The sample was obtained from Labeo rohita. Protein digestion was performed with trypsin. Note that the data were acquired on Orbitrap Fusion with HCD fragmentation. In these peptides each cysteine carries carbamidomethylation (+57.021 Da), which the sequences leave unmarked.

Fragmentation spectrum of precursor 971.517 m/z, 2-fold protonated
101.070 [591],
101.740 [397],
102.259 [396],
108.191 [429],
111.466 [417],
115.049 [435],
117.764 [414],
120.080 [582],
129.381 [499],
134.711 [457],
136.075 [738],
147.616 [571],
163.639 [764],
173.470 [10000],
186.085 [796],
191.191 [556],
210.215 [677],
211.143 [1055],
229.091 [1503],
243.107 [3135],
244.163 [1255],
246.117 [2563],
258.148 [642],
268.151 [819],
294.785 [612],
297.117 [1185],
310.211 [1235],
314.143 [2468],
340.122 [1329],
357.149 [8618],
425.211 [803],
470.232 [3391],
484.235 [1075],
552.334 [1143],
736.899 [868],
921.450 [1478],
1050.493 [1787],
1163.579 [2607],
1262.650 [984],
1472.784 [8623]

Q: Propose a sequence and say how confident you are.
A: (carb)-ANQLPLVIEFTEQTAPK
Confidence: 85%
Alternatives: nothing close

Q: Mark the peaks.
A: Q immonium (101.070), b1 (115.049), F immonium (120.080), LP internal (211.143), b2 (229.091), NQ internal (243.107), y2 (244.163), PLV internal (310.211), b3-NH3 (340.122), b3 (357.149), b4 (470.232), PLVIE internal (552.334), y13²⁺ (736.899), y8 (921.450), y9 (1050.493), y10 (1163.579), y11 (1262.650), y13 (1472.784)

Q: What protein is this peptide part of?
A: protein disulfide-isomerase (H4Q32_012008, A0ABQ8MKT8), residues 183 to 199.

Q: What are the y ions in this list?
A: y2, y8, y9, y10, y11 and y13.